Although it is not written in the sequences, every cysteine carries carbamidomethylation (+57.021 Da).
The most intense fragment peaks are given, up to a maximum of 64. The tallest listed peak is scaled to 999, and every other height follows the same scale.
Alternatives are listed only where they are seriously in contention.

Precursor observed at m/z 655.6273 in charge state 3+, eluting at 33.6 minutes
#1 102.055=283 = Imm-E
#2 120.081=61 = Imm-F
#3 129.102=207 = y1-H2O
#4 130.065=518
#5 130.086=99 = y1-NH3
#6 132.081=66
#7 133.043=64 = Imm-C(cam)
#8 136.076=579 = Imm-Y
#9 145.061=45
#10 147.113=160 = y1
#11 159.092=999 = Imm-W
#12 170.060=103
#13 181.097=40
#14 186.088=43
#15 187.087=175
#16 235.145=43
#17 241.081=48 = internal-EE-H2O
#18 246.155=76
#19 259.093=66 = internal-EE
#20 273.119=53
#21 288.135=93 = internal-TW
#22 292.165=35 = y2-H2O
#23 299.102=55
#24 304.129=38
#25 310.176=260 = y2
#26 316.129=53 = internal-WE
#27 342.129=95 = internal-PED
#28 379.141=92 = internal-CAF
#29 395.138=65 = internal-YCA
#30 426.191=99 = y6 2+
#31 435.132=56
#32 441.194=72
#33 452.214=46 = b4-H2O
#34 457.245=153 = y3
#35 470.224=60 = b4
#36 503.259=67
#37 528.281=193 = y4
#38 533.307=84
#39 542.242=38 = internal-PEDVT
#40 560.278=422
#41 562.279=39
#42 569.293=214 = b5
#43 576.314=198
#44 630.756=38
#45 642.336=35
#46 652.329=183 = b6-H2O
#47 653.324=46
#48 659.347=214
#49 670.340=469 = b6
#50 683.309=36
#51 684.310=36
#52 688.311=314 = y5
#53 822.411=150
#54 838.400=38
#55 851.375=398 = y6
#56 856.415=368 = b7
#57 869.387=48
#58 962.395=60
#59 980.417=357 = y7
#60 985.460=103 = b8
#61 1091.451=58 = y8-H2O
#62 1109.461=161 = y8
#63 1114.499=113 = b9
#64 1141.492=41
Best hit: KPEDVTWEEYCAFYK
Probability correct: 0.99
Formula: C91H125N19O28S | Calculated monoisotopic mass: 1963.8662 Da | Error: -3.1 ppm | Matched intensity: 69% | Backbone bonds with an ion: 11 of 14 | Source protein: Heat shock protein 90 (BN1205_082150, A0A0F7V6Y1) | Residues: 277-291 | Organism: Toxoplasma gondii | Residues the ladder does not order: K1-D4
Probable co-eluting peptide: NAHSATTWSGQYVGGAEAR, 3+, precursor 654.97. Ions: 186.088 (b2) | 246.155 (y2) | 503.259 (y5) | 560.278 (y6) | 659.347 (y7) | 683.309 (b7) | 822.411 (y8) | 869.387 (b8)

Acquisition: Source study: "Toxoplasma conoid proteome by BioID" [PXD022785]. Taxonomy: Toxoplasma gondii RH. Conditions of this sample: strain: RH Δku80 TATi; material: tachyzoites; treatment: biotin; dose: 150 µM; time: 24 h; medium: ED1 medium in human foreskin fibroblasts; extract: streptavidin pulldown. The protein sample was treated with trypsin for digestion. Instrument for these spectra: Q Exactive.